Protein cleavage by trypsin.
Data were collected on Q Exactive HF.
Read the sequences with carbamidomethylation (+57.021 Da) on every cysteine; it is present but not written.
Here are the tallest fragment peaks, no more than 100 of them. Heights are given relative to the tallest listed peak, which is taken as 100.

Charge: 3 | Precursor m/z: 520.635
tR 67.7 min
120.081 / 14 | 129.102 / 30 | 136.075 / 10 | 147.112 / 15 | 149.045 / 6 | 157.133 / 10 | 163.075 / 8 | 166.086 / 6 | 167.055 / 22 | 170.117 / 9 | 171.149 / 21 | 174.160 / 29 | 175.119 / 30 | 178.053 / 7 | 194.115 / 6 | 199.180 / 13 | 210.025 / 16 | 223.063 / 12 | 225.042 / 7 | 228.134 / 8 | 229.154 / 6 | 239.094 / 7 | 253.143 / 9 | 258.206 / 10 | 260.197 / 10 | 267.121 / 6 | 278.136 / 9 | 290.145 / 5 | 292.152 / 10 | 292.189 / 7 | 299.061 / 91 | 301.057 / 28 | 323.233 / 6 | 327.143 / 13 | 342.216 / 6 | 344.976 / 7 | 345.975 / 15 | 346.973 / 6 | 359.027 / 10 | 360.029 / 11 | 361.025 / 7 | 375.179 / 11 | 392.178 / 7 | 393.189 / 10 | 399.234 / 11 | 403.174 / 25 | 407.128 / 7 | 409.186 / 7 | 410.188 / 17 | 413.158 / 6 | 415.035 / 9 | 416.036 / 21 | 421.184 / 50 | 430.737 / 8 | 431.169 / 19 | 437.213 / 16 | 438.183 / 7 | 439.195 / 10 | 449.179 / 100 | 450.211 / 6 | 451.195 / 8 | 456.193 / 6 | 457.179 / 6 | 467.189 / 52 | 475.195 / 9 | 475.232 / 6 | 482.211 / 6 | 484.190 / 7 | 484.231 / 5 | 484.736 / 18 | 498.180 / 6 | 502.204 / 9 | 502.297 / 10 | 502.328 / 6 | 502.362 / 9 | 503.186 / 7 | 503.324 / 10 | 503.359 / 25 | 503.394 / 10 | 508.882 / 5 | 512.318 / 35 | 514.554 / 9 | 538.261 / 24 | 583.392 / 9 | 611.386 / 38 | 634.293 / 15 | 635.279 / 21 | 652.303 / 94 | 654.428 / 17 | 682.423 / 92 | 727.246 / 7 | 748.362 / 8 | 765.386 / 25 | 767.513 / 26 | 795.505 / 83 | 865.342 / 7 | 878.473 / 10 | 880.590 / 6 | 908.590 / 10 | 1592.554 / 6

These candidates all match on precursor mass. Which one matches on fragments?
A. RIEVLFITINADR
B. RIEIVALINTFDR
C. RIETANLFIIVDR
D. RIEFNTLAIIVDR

Answer B: RIEIVALINTFDR. Matched b and y ion counts: 5 for A, 13 for B, 4 for C and 4 for D.

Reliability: 99%
Fragment ions: imm F (120.08); y1 (175.12); y2 (290.15); b3 (399.23); y7-H2O 2+ (430.74); y3 (437.21); b4 (512.32); y4 (538.26); a5 (583.39); b5 (611.39); y5-H2O (634.29); y5-NH3 (635.28); y5 (652.30); a6 (654.43); b6 (682.42); y6-NH3 (748.36); y6 (765.39); a7 (767.51); b7 (795.51); y7 (878.47); a8 (880.59); b8 (908.59)